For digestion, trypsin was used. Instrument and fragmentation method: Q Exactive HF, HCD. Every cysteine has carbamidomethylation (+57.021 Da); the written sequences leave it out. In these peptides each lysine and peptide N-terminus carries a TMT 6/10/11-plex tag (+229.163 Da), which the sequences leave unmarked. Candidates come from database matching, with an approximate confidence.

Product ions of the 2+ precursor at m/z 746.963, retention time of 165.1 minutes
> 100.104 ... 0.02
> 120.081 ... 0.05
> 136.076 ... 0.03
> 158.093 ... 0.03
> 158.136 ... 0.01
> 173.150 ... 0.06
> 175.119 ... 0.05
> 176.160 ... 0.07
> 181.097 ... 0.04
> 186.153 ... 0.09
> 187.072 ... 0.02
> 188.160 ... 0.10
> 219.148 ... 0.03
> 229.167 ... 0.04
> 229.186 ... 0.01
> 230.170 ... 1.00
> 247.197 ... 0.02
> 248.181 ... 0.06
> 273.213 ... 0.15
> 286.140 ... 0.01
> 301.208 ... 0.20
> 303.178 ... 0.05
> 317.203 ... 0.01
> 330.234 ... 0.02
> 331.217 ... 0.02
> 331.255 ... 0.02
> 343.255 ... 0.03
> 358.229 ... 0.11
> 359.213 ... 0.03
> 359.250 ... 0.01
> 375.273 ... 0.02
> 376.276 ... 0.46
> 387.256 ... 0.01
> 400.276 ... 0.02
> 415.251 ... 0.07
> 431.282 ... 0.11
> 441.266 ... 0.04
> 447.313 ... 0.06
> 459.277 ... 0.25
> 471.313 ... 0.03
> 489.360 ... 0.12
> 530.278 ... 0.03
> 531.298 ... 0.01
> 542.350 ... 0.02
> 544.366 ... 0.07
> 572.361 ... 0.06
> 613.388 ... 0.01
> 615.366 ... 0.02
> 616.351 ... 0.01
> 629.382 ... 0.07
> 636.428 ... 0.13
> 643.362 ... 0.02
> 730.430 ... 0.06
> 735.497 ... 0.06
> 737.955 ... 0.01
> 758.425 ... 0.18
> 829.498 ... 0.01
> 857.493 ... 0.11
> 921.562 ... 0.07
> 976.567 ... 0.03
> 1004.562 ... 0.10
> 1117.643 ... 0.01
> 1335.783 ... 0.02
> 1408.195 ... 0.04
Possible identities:
#1 AGTIGEVFIK, near certain
Elemental formula: C64[13C]8H119N13[15N]2O18 | Neutral mass: 1491.911 Da | Residues the ladder does not order: none
Interpreted peaks: 376.276 (y1), 489.360 (y2), 636.428 (y3), 735.497 (y4), 921.562 (y6), 301.208 (b1), 358.229 (b2), 459.277 (b3), 572.361 (b4), 629.382 (b5), 758.425 (b6), 857.493 (b7), 1004.562 (b8), 1117.643 (b9), 359.250 (y1-NH3), 441.266 (b3-H2O), 273.213 (a1), 330.234 (a2), 431.282 (a3), 544.366 (a4), 730.430 (a6), 829.498 (a7), 976.567 (a8), 737.955 (p-H2O^2), 187.072 (int GE), 286.140 (int GEV), 120.081 (imm F), 230.170 (intact tag)